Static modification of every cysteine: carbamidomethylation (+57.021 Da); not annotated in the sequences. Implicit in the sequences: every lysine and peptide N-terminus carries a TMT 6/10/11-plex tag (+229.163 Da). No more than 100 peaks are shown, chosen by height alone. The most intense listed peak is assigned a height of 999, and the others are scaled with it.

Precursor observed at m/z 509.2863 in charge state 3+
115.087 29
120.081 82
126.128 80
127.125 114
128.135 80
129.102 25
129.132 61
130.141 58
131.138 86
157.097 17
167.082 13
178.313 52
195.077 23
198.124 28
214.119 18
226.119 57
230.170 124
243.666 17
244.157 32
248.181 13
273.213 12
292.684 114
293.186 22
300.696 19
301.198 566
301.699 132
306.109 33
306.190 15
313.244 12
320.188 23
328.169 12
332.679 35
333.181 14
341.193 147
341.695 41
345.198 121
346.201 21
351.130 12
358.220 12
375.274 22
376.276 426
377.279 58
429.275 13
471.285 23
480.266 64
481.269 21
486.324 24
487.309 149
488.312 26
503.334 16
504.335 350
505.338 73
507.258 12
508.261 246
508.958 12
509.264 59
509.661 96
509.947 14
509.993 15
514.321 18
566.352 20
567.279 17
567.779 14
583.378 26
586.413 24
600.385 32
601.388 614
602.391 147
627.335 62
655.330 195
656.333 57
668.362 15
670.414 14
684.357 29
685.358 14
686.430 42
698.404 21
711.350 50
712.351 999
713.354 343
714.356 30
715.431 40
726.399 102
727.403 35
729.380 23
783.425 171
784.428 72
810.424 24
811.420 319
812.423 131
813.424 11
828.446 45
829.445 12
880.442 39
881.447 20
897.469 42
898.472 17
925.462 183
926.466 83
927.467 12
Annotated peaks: [(376.276, "y1"), (504.335, "y2"), (601.388, "y3"), (301.198, "y3++"), (715.431, "y4"), (358.220, "y4++"), (345.198, "b1"), (655.330, "b3"), (712.351, "b4"), (811.420, "b5"), (925.462, "b6"), (486.324, "y2-H2O"), (487.309, "y2-NH3"), (244.157, "y2-NH3++"), (583.378, "y3-H2O"), (292.684, "y3-NH3++"), (698.404, "y4-NH3"), (480.266, "a2"), (627.335, "a3"), (684.357, "a4"), (783.425, "a5"), (897.469, "a6"), (129.102, "internal-GV-CO"), (157.097, "internal-GV"), (198.124, "internal-PQ-CO"), (214.119, "internal-VN"), (226.119, "internal-PQ"), (120.081, "imm. F"), (230.170, "cleaved tag"), (126.128, "reporter ion"), (127.125, "reporter ion"), (128.135, "reporter ion"), (129.132, "reporter ion"), (130.141, "reporter ion"), (131.138, "reporter ion"), (293.186, "y3-NH3++ iso1"), (301.699, "y3++ iso1"), (346.201, "b1 iso1"), (377.279, "y1 iso1"), (481.269, "a2 iso1"), (488.312, "y2-NH3 iso1"), (505.338, "y2 iso1"), (602.391, "y3 iso1"), (656.333, "b3 iso1"), (685.358, "a4 iso1"), (713.354, "b4 iso1"), (714.356, "b4 iso2"), (784.428, "a5 iso1"), (812.423, "b5 iso1"), (813.424, "b5 iso2"), (898.472, "a6 iso1"), (926.466, "b6 iso1"), (927.467, "b6 iso2")]
Proposed peptide: DYFGVNPQK 99%
Error: +1.9 ppm | Intensity explained: 81% | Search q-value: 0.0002 | Measured neutral mass: 1524.837 Da | Stretches of unproven order: Y2-F3

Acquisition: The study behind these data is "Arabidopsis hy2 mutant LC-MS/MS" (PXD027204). The sample was sourced from Arabidopsis thaliana. Sample details: strain: Col-4; material: seedlings; genotype: wild type; medium: half-strength Murashige and Skoog, 1% sucrose, agar; fraction: 5. Proteolysis was carried out with trypsin. Note that the data were acquired on Orbitrap Fusion Lumos with HCD fragmentation.